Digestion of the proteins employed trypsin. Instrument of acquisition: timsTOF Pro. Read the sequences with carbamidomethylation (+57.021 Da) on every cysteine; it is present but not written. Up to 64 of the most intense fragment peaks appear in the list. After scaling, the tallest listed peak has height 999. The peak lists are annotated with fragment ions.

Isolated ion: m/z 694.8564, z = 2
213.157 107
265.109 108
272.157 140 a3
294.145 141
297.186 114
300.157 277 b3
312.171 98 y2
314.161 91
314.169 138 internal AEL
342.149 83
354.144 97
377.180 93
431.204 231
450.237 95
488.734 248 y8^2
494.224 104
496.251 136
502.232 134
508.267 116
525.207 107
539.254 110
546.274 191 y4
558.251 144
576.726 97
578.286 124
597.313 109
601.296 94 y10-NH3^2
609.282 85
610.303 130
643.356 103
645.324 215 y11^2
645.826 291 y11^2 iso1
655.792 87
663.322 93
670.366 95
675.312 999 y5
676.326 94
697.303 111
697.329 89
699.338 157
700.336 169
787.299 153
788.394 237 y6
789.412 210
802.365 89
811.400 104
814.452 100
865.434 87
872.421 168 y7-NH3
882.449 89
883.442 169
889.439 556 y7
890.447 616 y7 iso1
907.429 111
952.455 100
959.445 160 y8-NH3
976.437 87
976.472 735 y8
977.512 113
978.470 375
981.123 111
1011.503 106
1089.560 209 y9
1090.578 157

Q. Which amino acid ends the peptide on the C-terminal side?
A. The residue is arginine (R).

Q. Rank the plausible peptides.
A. VAELSTIEFSHR
Confidence: confident, 99%

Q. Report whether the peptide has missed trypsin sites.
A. It has none.

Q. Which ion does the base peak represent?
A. The ion y5 gives the peak at m/z 675.312; it corresponds to the last 5 residues (EFSHR), charge 1+.

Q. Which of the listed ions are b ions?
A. b3.